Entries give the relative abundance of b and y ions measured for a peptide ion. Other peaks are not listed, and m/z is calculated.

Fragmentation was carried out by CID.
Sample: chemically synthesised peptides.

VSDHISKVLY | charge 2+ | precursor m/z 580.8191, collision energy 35
182.081 -- 5 y1; 187.108 -- 1 b2
295.165 -- 13 y2; 302.135 -- 1 b3
305.184 -- 1 y5^2; 320.158 -- 1 b6^2
384.206 -- 1 b7^2; 394.234 -- 2 y3
430.255 -- 14 y7^2; 433.740 -- 9 b8^2
439.194 -- 8 b4; 487.769 -- 10 y8^2
490.282 -- 100 b9^2; 522.329 -- 4 y4
531.285 -- 9 y9^2; 552.278 -- 21 b5
609.361 -- 15 y5; 639.310 -- 6 b6
722.445 -- 8 y6; 767.405 -- 10 b7
859.504 -- 2 y7; 866.473 -- 21 b8
974.531 -- 1 y8; 979.557 -- 14 b9
1061.563 -- 1 y9

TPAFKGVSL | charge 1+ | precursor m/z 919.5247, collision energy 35
270.145 -- 2 b3; 318.202 -- 1 y3
375.224 -- 2 y4; 417.213 -- 16 b4
503.319 -- 26 y5; 545.308 -- 28 b5
602.330 -- 15 b6; 650.387 -- 29 y6
701.398 -- 100 b7; 721.424 -- 13 y7
788.430 -- 62 b8; 818.477 -- 5 y8

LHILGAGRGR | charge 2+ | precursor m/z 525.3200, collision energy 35
175.119 -- 4 y1; 232.140 -- 5 y2
251.150 -- 62 b2; 287.164 -- 1 y6^2
303.192 -- 2 b6^2; 331.703 -- 1 b7^2
343.706 -- 3 y7^2; 364.234 -- 59 b3
388.242 -- 2 y3; 400.248 -- 17 y8^2
409.753 -- 2 b8^2; 438.264 -- 3 b9^2
445.263 -- 7 y4; 468.778 -- 20 y9^2
477.318 -- 12 b4; 516.300 -- 100 y5
534.340 -- 2 b5; 573.322 -- 29 y6
605.377 -- 7 b6; 662.398 -- 3 b7
686.406 -- 30 y7; 799.490 -- 24 y8
818.500 -- 5 b8; 875.521 -- 10 b9
936.549 -- 1 y9

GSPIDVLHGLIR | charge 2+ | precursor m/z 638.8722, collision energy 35
242.114 -- 1 b3; 288.203 -- 3 y2
355.198 -- 3 b4; 401.287 -- 3 y3
404.264 -- 1 y7^2; 410.222 -- 1 b8^2
458.309 -- 25 y4; 461.777 -- 4 y8^2
470.225 -- 3 b5; 495.274 -- 1 b10^2
518.319 -- 1 y9^2; 566.846 -- 100 y10^2
569.293 -- 6 b6; 595.367 -- 28 y5
610.362 -- 5 y11^2; 682.377 -- 4 b7
708.452 -- 23 y6; 807.520 -- 11 y7
819.436 -- 14 b8; 876.457 -- 2 b9
922.547 -- 19 y8; 989.541 -- 3 b10
1035.631 -- 5 y9; 1102.625 -- 5 b11
1132.684 -- 2 y10

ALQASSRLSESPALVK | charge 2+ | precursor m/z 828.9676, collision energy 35
246.181 -- 6 y2; 313.187 -- 10 b3
359.265 -- 8 y3; 384.224 -- 15 b4
414.240 -- 3 b8^2; 430.302 -- 5 y4
471.256 -- 10 b5; 472.277 -- 11 y9^2
522.278 -- 2 b10^2; 527.355 -- 28 y5
550.327 -- 6 y10^2; 558.288 -- 10 b6
593.843 -- 13 y11^2; 614.320 -- 90 b12^2
614.387 -- 90 y6; 637.359 -- 24 y12^2
649.839 -- 22 b13^2; 706.381 -- 41 b14^2
714.389 -- 46 b7; 743.430 -- 28 y7
755.915 -- 36 b15^2; 793.449 -- 100 y15^2
830.462 -- 1 y8; 914.505 -- 23 b9
943.546 -- 19 y9; 1043.548 -- 97 b10
1099.647 -- 14 y10; 1130.580 -- 58 b11
1186.679 -- 12 y11; 1227.633 -- 10 b12
1273.711 -- 6 y12; 1298.670 -- 41 b13
1344.748 -- 8 y13; 1411.754 -- 62 b14
1472.807 -- 4 y14; 1510.822 -- 52 b15

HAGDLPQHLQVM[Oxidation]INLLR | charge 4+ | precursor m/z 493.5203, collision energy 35
175.119 -- 3 y1; 191.079 -- 1 b4^2
201.147 -- 1 y3^2; 209.103 -- 2 b2
247.622 -- 2 b5^2; 258.169 -- 3 y4^2
266.125 -- 1 b3; 286.140 -- 1 b8^3
288.203 -- 17 y2; 296.148 -- 2 b6^2
314.711 -- 11 y5^2; 360.177 -- 1 b7^2
366.521 -- 8 b10^3; 381.152 -- 16 b4
388.228 -- 15 y6^2; 399.544 -- 12 b11^3
401.287 -- 30 y3; 418.245 -- 2 y10^3
428.707 -- 4 b8^2; 437.763 -- 13 y7^2
485.249 -- 13 b9^2; 486.250 -- 1 b13^3
494.236 -- 1 b5; 501.792 -- 1 y8^2
515.330 -- 53 y4; 524.265 -- 15 b14^3
530.976 -- 20 y13^3; 549.278 -- 57 b10^2
558.334 -- 1 y9^2; 561.959 -- 23 b15^3
569.319 -- 1 y14^3; 588.326 -- 1 y15^3
598.812 -- 100 b11^2; 599.654 -- 22 b16^3
626.863 -- 7 y10^2; 628.414 -- 54 y5
672.330 -- 100 b12^2; 690.893 -- 9 y11^2
719.347 -- 1 b7; 728.872 -- 13 b13^2
739.419 -- 4 y12^2; 775.449 -- 7 y6
785.893 -- 5 b14^2; 842.435 -- 2 b15^2
853.475 -- 1 y14^2; 856.406 -- 1 b8
874.518 -- 1 y7; 881.985 -- 1 y15^2
917.504 -- 1 y16^2; 969.490 -- 1 b9
1002.576 -- 1 y8; 1097.549 -- 1 b10

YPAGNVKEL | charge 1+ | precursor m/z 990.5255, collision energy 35
332.160 -- 1 b3; 389.182 -- 12 b4
389.239 -- 12 y3; 488.308 -- 6 y4
503.225 -- 14 b5; 602.293 -- 66 b6
602.351 -- 66 y5; 659.372 -- 40 y6
730.388 -- 100 b7; 730.409 -- 100 y7
827.462 -- 21 y8; 859.431 -- 57 b8

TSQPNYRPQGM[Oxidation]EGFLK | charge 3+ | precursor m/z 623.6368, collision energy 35
189.087 -- 1 b2; 204.136 -- 1 y3^2
260.197 -- 1 y2; 297.168 -- 1 y5^2
317.146 -- 1 b3; 399.197 -- 1 y7^2
407.265 -- 1 y3; 414.198 -- 1 b4
424.206 -- 1 b7^2; 463.226 -- 1 y8^2
464.287 -- 1 y4; 472.733 -- 1 b8^2
511.752 -- 3 y9^2; 528.241 -- 1 b5
536.762 -- 1 b9^2; 589.803 -- 3 y10^2
593.329 -- 1 y5; 638.791 -- 1 b11^2
671.335 -- 2 y11^2; 691.305 -- 1 b6
703.312 -- 1 b12^2; 728.356 -- 2 y12^2
731.823 -- 1 b13^2; 740.365 -- 1 y6
776.882 -- 100 y13^2; 797.386 -- 1 y7
805.357 -- 1 b14^2; 840.912 -- 11 y14^2
847.406 -- 1 b7; 861.899 -- 1 b15^2
884.428 -- 1 y15^2; 925.445 -- 1 y8
944.458 -- 1 b8; 1022.498 -- 1 y9
1072.517 -- 1 b9

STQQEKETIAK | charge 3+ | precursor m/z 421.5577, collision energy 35
147.113 -- 10 y1; 189.087 -- 12 b2
216.644 -- 1 y4^2; 218.150 -- 4 y2
281.166 -- 1 y5^2; 317.146 -- 1 b3
331.234 -- 2 y3; 345.213 -- 4 y6^2
409.735 -- 55 y7^2; 432.282 -- 3 y4
445.204 -- 5 b4; 466.720 -- 2 b8^2
473.764 -- 7 y8^2; 523.262 -- 1 b9^2
537.793 -- 100 y9^2; 561.324 -- 5 y5
574.247 -- 4 b5; 588.317 -- 15 y10^2
689.419 -- 1 y6; 702.342 -- 1 b6
818.462 -- 1 y7; 831.384 -- 1 b7
946.520 -- 1 y8

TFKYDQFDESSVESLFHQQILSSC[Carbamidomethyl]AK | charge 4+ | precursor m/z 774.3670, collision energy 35
218.150 -- 1 y2; 233.110 -- 1 y4^2
249.123 -- 1 b2; 328.158 -- 1 b5^2
333.168 -- 1 y6^2; 377.218 -- 3 b3
378.181 -- 1 y3; 440.224 -- 2 y11^3
453.739 -- 1 y8^2; 465.213 -- 3 y4
523.235 -- 4 b8^2; 540.282 -- 3 b4
552.245 -- 12 y5; 582.966 -- 5 y15^3
586.298 -- 15 y10^2; 587.756 -- 6 b9^2
631.272 -- 7 b10^2; 655.309 -- 7 b5
659.832 -- 49 y11^2; 665.329 -- 31 y6
674.788 -- 22 b11^2; 687.646 -- 7 b17^3
716.374 -- 19 y12^2; 722.344 -- 6 y19^3
724.322 -- 22 b12^2; 730.332 -- 18 b18^3
759.890 -- 26 y13^2; 778.413 -- 1 y7
783.367 -- 5 b6; 788.844 -- 5 b13^2
810.713 -- 25 b20^3; 824.412 -- 100 y14^2
832.360 -- 6 b14^2; 848.408 -- 7 b21^3
852.395 -- 4 y22^3; 873.946 -- 25 y15^2
877.419 -- 5 b22^3; 888.902 -- 25 b15^2
906.429 -- 3 b23^3; 906.471 -- 3 y8
906.750 -- 3 y23^3; 917.462 -- 27 y16^2
930.436 -- 5 b7; 949.448 -- 8 y24^3
960.978 -- 21 y17^2; 962.436 -- 13 b16^2
983.452 -- 3 b25^3; 998.471 -- 8 y25^3
1025.499 -- 5 y18^2; 1030.965 -- 7 b17^2
1034.530 -- 3 y9; 1045.463 -- 6 b8
1083.013 -- 4 y19^2; 1094.995 -- 5 b18^2
1156.547 -- 3 y20^2; 1159.024 -- 7 b19^2
1171.589 -- 1 y10; 1174.505 -- 3 b9
1215.566 -- 7 b20^2; 1220.576 -- 1 y21^2
1261.537 -- 3 b10; 1272.108 -- 1 b21^2
1348.569 -- 4 b11; 1447.638 -- 1 b12
1474.674 -- 1 b25^2

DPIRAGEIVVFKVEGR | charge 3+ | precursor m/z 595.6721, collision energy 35
175.119 -- 9 y1; 181.095 -- 1 y3^2
213.087 -- 4 b2; 232.140 -- 32 y2
277.158 -- 5 b5^2; 294.677 -- 11 y5^2
326.171 -- 4 b3; 361.183 -- 19 y3
368.211 -- 25 y6^2; 370.190 -- 6 b7^2
417.745 -- 30 y7^2; 426.732 -- 16 b8^2
460.251 -- 83 y4; 467.279 -- 24 y8^2
476.267 -- 32 b9^2; 482.272 -- 30 b4
523.821 -- 40 y9^2; 553.309 -- 26 b5
588.343 -- 46 y10^2; 588.346 -- 46 y5
599.335 -- 7 b11^2; 610.331 -- 5 b6
616.854 -- 11 y11^2; 652.372 -- 28 y12^2
663.382 -- 20 b12^2; 712.917 -- 25 b13^2
730.423 -- 40 y13^2; 735.415 -- 100 y6
739.373 -- 35 b7; 777.438 -- 47 b14^2
786.965 -- 20 y14^2; 805.949 -- 10 b15^2
834.483 -- 48 y7; 835.491 -- 30 y15^2
852.457 -- 39 b8; 933.552 -- 7 y8
951.526 -- 37 b9; 1046.636 -- 2 y9
1050.594 -- 27 b10; 1175.678 -- 1 y10
1197.663 -- 9 b11; 1232.700 -- 1 y11
1303.737 -- 1 y12; 1325.758 -- 1 b12
1553.869 -- 1 b14

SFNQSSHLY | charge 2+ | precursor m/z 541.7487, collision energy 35
182.081 -- 10 y1; 235.108 -- 24 b2
260.132 -- 1 y4^2; 295.165 -- 7 y2
349.151 -- 4 b3; 394.670 -- 1 b7^2
424.698 -- 44 y7^2; 432.224 -- 15 y3
451.212 -- 10 b8^2; 477.209 -- 14 b4
498.233 -- 7 y8^2; 519.256 -- 32 y4
564.241 -- 9 b5; 606.288 -- 47 y5
651.273 -- 4 b6; 734.347 -- 19 y6
788.332 -- 8 b7; 848.390 -- 100 y7
901.416 -- 24 b8; 995.458 -- 1 y8

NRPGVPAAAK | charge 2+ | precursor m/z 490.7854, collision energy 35
147.113 -- 9 y1; 218.150 -- 21 y2
229.142 -- 1 y5^2; 271.151 -- 35 b2
278.676 -- 1 y6^2; 289.187 -- 10 y3
307.187 -- 1 y7^2; 311.177 -- 15 b6^2
346.696 -- 11 b7^2; 355.713 -- 6 y8^2
360.224 -- 5 y4; 368.204 -- 6 b3
382.214 -- 39 b8^2; 417.733 -- 13 b9^2
425.226 -- 4 b4; 433.764 -- 7 y9^2
457.277 -- 66 y5; 524.294 -- 80 b5
556.345 -- 2 y6; 613.367 -- 4 y7
621.347 -- 8 b6; 692.384 -- 40 b7
710.420 -- 77 y8; 763.421 -- 71 b8
834.458 -- 100 b9; 866.521 -- 3 y9

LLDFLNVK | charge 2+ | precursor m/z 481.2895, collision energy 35
147.113 -- 1 y1; 227.175 -- 25 b2
237.158 -- 1 y4^2; 246.181 -- 1 y2
342.202 -- 7 b3; 360.224 -- 4 y3
368.205 -- 1 y6^2; 424.747 -- 1 y7^2
473.308 -- 12 y4; 489.271 -- 1 b4
602.355 -- 2 b5; 620.377 -- 9 y5
716.398 -- 1 b6; 735.404 -- 100 y6
815.466 -- 1 b7; 848.488 -- 5 y7